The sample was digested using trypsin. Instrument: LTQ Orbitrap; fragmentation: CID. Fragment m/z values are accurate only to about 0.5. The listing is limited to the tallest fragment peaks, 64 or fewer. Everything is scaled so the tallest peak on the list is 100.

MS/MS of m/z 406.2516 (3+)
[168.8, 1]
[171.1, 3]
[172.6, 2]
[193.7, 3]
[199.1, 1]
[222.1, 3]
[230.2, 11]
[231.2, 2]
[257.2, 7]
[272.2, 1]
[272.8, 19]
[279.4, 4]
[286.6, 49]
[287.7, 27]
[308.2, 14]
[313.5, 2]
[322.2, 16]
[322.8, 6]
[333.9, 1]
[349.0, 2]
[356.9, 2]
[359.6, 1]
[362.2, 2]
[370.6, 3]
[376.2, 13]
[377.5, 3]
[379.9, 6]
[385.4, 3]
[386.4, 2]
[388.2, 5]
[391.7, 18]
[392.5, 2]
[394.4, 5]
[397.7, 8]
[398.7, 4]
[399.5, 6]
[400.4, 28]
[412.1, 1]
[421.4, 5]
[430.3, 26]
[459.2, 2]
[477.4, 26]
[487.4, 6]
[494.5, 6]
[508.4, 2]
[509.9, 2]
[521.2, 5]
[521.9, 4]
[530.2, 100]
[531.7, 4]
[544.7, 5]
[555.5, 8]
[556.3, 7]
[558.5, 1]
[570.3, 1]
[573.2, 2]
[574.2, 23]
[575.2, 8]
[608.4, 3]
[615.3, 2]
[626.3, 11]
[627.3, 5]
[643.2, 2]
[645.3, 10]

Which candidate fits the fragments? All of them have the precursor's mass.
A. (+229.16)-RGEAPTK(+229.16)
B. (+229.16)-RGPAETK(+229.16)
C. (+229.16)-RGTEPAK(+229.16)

A fits best. The number of matched b and y ions is 15 for A, 8 for B and 9 for C.

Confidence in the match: confident
Ions assigned: 286.6 -> b3^2; 322.2 -> b4^2; 376.2 -> y1; 400.4 -> parent-H2O^3; 477.4 -> y2; 574.2 -> y3; 575.2 -> y3 M+1; 645.3 -> y4